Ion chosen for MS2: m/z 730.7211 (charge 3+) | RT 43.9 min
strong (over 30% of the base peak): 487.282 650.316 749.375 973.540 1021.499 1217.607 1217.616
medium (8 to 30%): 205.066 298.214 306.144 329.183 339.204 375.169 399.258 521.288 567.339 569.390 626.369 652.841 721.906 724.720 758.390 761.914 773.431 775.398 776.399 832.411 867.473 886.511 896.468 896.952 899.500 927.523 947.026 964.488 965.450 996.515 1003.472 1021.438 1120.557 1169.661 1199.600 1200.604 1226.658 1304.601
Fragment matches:
* 650.32 = y(5)
* 749.38 = y(6)
* 964.49 = y(8)
* 1021.50 = y(9)
* 1120.56 = y(10)
* 1217.62 = y(11)
* 896.47 = y(17)++
* 996.52 = y(19)++
* 298.21 = b(3)
* 399.26 = b(4)
* 773.43 = b(8)
* 886.51 = b(9)
* 973.54 = b(10)
* 1169.66 = b(12)
* 1226.66 = b(13)
* 832.41 = y(7)-H2O
* 1003.47 = y(9)-H2O
* 1199.60 = y(11)-H2O
* 1200.60 = y(11)-NH3
* 724.72 = precursor-H2O+++
* 205.07 = internal GM[+15.9949]
* 329.18 = internal TGLG
* 375.17 = internal STW
Proposed sequence: VVVTGLGM[+15.9949]LSPVGNTVESTWK
Confidence: high, 99%
Mods: oxidation on M8
Elemental formula: C97H160N24O31S
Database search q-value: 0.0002
Source protein: 3-oxoacyl-[acyl-carrier-protein] synthase 2 (fabF, P0AAI7)
Observed mass: 2189.141 Da

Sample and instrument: A mycobacterial DNA-binding protein with a long lysine-rich intrinsically disordered region was analysed for post-translational modifications by limited trypsin proteolysis. The native mycobacterial protein was compared with a recombinant version expressed in E. coli, which lacked the lysine methylation. The digesting enzyme was trypsin. Mass spectrometer used: TripleTOF 5600.